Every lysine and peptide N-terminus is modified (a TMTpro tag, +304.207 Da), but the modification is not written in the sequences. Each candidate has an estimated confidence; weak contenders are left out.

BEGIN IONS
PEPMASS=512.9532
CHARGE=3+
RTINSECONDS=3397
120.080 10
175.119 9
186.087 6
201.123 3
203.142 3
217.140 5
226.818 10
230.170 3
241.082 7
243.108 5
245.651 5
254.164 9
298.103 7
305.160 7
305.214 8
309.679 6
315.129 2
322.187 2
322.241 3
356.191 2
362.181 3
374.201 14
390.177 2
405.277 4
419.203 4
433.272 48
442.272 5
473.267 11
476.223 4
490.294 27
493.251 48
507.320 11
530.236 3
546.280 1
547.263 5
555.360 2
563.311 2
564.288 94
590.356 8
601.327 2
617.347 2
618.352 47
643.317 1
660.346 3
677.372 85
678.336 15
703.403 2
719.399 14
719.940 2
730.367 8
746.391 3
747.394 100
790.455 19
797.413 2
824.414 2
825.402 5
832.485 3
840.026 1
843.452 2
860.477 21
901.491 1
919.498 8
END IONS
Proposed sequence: QGQEIIAGNFR (prob. 0.99)
PTMs: only the fixed ones
Elemental formula: C61[13C]7H110N18[15N]2O20
Monoisotopic mass: 1535.8381 Da
Matched intensity: 82%
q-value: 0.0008
Neutral mass: 1535.838 Da
Matched peaks: 120.080: imm F, 175.119: y1, 186.087: int(GQ), 243.108: int(AGN), 305.160: y2-NH3, 305.214: whole tag, 315.129: int(GQE), 322.187: y2, 356.191: int(IAGN), 390.177: int(AGNF), 405.277: a1, 419.203: y3-NH3, 433.272: b1, 473.267: b2-NH3, 476.223: y4-NH3, 490.294: b2, 493.251: y4, 547.263: y5-NH3, 564.288: y5, 590.356: a3, 601.327: b3-NH3, 618.352: b3, 660.346: y6-NH3, 677.372: y6, 719.399: a4, 730.367: b4-NH3, 747.394: b4, 790.455: y7, 832.485: a5, 843.452: b5-NH3, 860.477: b5, 901.491: y8-H2O, 919.498: y8

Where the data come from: The digest was prepared with trypsin. MS used: Orbitrap Fusion Lumos.